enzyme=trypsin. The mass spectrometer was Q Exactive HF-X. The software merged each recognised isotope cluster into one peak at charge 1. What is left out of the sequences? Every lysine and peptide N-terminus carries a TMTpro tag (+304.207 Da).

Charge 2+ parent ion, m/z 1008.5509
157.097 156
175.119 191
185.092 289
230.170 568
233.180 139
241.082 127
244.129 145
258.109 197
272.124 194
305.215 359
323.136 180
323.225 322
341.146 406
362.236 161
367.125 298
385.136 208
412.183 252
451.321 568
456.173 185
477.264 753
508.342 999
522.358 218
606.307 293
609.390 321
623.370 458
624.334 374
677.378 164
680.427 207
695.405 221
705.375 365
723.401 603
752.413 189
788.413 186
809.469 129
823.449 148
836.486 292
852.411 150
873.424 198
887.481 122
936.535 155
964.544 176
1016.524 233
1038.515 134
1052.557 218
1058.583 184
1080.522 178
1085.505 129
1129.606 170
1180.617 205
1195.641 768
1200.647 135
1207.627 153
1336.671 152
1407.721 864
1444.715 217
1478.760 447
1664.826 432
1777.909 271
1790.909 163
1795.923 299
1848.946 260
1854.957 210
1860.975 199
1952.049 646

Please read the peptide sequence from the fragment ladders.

The precursor ion at m/z 1008.5509 carries charge 2+, so its neutral mass is 2015.087 Da.

y series, C-terminal end first, starting from the mass of water plus a proton (19.018):
y1 451.321: +432.303 = K(+304.21)
y2 522.358: +71.037 = A
y3 609.390: +87.032 = S
y4 680.427: +71.037 = A
y5 809.469: +129.042 = E
y7 1052.557: +243.088 = perhaps D + Q, or E + N, or G + W (order unknown)
y8 1180.617: +128.060 = Q
From the last y ion up to MH+: 835.48 = an open gap

b ladder (N-terminus first), start = proton (1.007):
b1 362.236: +361.229 = G with the terminal +304.21
b2 477.264: +115.028 = D
b3 624.334: +147.070 = F
b4 723.401: +99.067 = V
b5 836.486: +113.085 = L/I
b6 964.544: +128.058 = Q
b8 1207.627: +243.083 = perhaps D + Q, or E + N, or G + W (order unknown)
b9 1336.671: +129.044 = E
b10 1407.721: +71.050 = A
From the final b ion to the whole peptide (MH+ minus water): 590.36 = an open gap

Partial sequence: GDFVLQ<243.083>EASAK. L stands for leucine or isoleucine, which have the same mass.

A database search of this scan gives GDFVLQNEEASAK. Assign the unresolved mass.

NE weighs 243.086, for the gap of 243.083.
The peptide's calculated mass is 2015.082 Da.

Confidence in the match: high, 99%
Peak labels: 305.215: intact tag; 362.236: b1; 451.321: y1; 477.264: b2; 522.358: y2; 609.390: y3; 624.334: b3; 680.427: y4; 695.405: a4; 723.401: b4; 809.469: y5; 836.486: b5; 964.544: b6; 1052.557: y7; 1180.617: y8; 1207.627: b8; 1336.671: b9; 1407.721: b10